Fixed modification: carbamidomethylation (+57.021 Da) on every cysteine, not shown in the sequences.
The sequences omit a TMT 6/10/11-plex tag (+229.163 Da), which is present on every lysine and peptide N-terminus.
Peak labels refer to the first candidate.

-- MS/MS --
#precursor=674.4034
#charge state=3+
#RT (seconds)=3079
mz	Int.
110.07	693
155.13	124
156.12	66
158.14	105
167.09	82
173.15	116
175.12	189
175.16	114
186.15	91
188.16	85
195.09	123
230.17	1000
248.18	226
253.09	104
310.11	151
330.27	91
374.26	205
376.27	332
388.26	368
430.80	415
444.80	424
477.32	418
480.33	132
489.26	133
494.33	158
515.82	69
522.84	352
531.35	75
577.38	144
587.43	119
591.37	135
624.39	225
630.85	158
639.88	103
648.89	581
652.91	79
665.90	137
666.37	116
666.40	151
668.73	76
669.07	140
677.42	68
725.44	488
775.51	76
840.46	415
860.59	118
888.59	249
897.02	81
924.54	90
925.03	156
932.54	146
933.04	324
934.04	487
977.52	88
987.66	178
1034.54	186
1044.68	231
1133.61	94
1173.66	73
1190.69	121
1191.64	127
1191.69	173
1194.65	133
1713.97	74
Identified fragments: 230.17: cleaved tag; 110.07: H immonium; 648.89: b8++; 725.44: y4; 444.80: b4++; 477.32: y2; 840.46: y5; 388.26: b3++; 522.84: b6++; 376.27: y1; 888.59: b4; 1044.68: b6; 624.39: y3; 1034.54: y7; 987.66: b5; 494.33: b5++; 310.11: int GHD; 669.07: precursor-NH3+++ isotope; 591.37: b7++; 489.26: y6++; 195.09: int GH; 587.43: b1; 860.59: a4; 253.09: int HD; 639.88: b8-H2O++; 1133.61: y8; 977.52: y6; 167.09: int GH-CO; 775.51: b3; 668.73: precursor-NH3+++
Top hit: KSTLVGHDTFTK
Match confidence: 99%
Close rivals: nothing close
Mods: only the fixed ones
Elemental formula: C83[13C]12H156N19[15N]3O25
Mass error: -2.1 ppm
Bonds covered: 10 of 11
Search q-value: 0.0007
Protein match: Streptavidin (P22629)
Position in protein: 145-156
Organism: Streptomyces avidinii

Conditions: Sample origin: Homo sapiens. Experimental condition: strain: SK-N-SH; material: cells; extract: streptavidin enrichment of probe-labelled proteins, tryptic peptides; fraction: fraction 4. Digestion enzyme: trypsin. The peptide ions were fragmented by HCD; the mass spectrometer was Orbitrap Fusion.